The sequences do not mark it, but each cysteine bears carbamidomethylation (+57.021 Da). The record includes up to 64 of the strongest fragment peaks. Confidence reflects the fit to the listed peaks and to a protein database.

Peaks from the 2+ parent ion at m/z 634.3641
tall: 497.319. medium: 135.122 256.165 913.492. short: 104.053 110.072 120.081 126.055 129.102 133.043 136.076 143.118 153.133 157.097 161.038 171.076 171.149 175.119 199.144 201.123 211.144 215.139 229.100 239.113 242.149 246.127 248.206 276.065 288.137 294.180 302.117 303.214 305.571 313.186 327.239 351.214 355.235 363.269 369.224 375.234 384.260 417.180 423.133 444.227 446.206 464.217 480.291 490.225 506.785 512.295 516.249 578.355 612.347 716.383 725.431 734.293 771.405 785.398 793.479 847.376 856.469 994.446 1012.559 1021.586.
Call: VGVVGMLDPPRK
How sure: very high
Alternative assignments: none
Mods: none | Elemental formula: C56H98N16O15S | Monoisotopic mass: 1266.7118 Da | Error: +1.4 ppm | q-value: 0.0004 | Protein match: Sarcoplasmic/endoplasmic reticulum calcium ATPase 1 (Atp2a1, Q8R429) | Protein positions: 594-605 | Taxon: Mus musculus | Peptide ends: one end was not made by the enzyme | Order taken from the database: V1-G2, R11-K12
Interpreted peaks:
y_2+	303.214
y_4+	497.319
y_5+	612.347
y_6+	725.431
y_7+	856.469
y_8+	913.492
y_9+	1012.559
y_9++	506.785
b_2+	157.097
b_3+	256.165
b_4+	355.235
b_8+	771.405
y_4-NH3+	480.291
a_2+	129.102
a_4+	327.239
internal-VV-CO	171.149
internal-VV	199.144
internal-VGM	288.137
internal-GVVG	313.186
internal-PPR	351.214
internal-GMLD	417.180
immonium M	104.053

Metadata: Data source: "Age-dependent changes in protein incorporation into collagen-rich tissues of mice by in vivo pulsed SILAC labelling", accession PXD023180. The sample comes from Mus musculus. The sample: treatment: pulsed SILAC heavy lysine diet. The proteins underwent trypsin digestion. Dissociation method: HCD.